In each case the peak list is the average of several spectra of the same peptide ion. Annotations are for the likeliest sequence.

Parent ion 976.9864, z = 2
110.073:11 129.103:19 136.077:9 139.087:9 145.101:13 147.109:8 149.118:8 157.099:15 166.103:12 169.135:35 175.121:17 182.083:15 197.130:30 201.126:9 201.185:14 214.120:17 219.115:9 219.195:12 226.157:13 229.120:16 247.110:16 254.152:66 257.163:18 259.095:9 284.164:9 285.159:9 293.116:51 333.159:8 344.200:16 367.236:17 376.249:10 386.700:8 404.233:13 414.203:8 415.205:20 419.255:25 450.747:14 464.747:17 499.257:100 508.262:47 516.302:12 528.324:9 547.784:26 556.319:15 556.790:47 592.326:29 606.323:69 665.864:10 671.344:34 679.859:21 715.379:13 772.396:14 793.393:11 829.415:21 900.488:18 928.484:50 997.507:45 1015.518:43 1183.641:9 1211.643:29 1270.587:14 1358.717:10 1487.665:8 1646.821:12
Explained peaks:
* 110.07 = Imm-H
* 129.10 = GV-CO internal
* 136.08 = Imm-Y
* 157.10 = GV internal
* 169.14 = PV-CO internal
* 182.08 = y1
* 197.13 = PV internal
* 201.13 = VE-CO internal
* 214.12 = GGV internal
* 219.12 = FA internal
* 229.12 = VE internal
* 284.16 = VSP internal
* 285.16 = AGGV internal
* 293.12 = y2-H2O
* 333.16 = FAGG internal
* 344.20 = PVF internal
* 419.26 = b1
* 528.32 = a2
* 547.78 = b8-H2O 2+
* 556.32 = b2
* 556.79 = b8 2+
* 606.32 = b9 2+
* 671.34 = b3
* 679.86 = b10 2+
* 715.38 = b11 2+
* 772.40 = b4
* 829.42 = b5
* 900.49 = a6
* 928.48 = b6
* 997.51 = b7-H2O
* 1015.52 = b7
* 1183.64 = a9
* 1211.64 = b9
* 1358.72 = b10
Potential peptides:
- [+304.2054]-NHDTGVSPVFAGGVEY: 0.99
Elemental formula: C80[13C]7H129N22[15N]O28 | Backbone bonds with an ion: 12 of 15 | Protein match: Outer membrane protein A (ompA, P0A910) | Protein positions: 135-150 | Taxon: Escherichia coli | Residues the ladder does not order: G12-E15

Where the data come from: Sample species: Escherichia coli. Fragmentation technique: HCD.